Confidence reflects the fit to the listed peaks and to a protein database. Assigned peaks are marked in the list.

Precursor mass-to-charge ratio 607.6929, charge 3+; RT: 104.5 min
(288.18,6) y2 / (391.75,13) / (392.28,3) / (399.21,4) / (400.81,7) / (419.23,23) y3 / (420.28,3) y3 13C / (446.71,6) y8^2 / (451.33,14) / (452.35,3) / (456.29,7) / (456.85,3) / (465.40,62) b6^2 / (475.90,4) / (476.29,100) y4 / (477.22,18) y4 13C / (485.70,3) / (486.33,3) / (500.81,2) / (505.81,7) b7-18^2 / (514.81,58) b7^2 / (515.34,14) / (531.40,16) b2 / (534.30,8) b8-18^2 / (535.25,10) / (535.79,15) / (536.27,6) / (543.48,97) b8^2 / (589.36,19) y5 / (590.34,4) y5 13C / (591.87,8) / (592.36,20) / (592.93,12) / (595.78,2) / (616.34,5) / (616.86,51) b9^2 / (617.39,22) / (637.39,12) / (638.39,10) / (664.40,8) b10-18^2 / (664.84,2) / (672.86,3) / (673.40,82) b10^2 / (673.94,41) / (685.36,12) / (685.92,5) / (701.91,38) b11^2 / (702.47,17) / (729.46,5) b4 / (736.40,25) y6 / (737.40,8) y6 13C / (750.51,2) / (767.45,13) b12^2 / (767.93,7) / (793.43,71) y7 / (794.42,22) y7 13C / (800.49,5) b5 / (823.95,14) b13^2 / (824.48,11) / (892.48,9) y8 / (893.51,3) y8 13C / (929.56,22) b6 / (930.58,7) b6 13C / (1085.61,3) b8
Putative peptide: (tmtpro)-LLPTAEVGFLGMIR 99%
Mods: a TMTpro tag on the N-terminus; Formula: C78[13C]7H142N18[15N]2O21S; Mass error: +0.8 ppm; Protein match: Uracil phosphoribosyltransferase (upp, A0ABY3WU00); Stretches of unproven order: L1-L2, P3-T4

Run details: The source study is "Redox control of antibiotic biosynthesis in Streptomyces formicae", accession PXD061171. The biological material was derived from Streptomyces formicae. Experimental condition: material: whole-cell biomass; medium: SFM agar; time: 5 days growth. Proteins were digested with trypsin. Fragmentation was carried out by CID, with Orbitrap Eclipse as the instrument. Low-resolution MS/MS; allow 0.5 m/z on fragment masses.